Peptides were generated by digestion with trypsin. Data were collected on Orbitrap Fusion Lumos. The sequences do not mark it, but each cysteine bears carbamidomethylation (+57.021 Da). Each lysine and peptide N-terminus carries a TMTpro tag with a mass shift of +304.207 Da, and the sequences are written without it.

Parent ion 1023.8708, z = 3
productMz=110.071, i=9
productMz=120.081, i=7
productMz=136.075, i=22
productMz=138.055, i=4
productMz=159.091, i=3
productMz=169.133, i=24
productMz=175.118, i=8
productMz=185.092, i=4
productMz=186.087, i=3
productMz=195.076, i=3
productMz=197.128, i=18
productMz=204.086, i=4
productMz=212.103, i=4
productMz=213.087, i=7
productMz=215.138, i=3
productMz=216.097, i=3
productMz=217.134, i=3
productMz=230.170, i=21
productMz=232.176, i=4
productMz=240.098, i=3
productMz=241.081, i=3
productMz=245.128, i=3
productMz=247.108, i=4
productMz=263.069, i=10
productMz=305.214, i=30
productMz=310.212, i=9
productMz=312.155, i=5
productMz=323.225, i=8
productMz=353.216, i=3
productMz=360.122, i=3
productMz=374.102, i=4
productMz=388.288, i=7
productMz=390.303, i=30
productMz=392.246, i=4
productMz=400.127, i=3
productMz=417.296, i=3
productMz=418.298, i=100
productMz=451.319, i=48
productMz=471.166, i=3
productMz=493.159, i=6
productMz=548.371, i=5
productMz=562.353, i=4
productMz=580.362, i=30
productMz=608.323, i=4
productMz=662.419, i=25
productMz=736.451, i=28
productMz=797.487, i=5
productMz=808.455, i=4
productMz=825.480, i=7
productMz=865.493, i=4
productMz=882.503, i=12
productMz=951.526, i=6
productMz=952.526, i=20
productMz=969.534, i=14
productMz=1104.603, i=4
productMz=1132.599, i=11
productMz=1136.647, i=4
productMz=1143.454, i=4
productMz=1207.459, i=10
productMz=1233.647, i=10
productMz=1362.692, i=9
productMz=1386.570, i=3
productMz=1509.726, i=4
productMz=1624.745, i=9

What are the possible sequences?
IPFYGSYTEM(+15.99)DPVIIASEGVEK (0.99)

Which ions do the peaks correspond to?
120.08 F immonium, 136.08 Y immonium, 169.13 int. PV-CO, 185.09 int. DP-CO, 197.13 int. PV, 213.09 int. DP, 217.13 int. PF-CO, 245.13 int. PF, 263.07 int. M(+15.99)D, 305.21 intact tag, 310.21 int. PVI, 312.16 int. DPV, 360.12 int. M(+15.99)DP, 390.30 a1, 418.30 b1, 451.32 y1, 493.16 int. TEM(+15.99)D, 562.35 y2-H2O, 580.36 y2, 662.42 b3, 736.45 y4, 797.49 a4, 825.48 b4, 865.49 y5, 882.50 b5, 951.53 b6-H2O, 952.53 y6, 969.53 b6, 1104.60 a7, 1132.60 b7, 1136.65 y8, 1233.65 b8, 1362.69 b9, 1509.73 b10, 1624.75 b11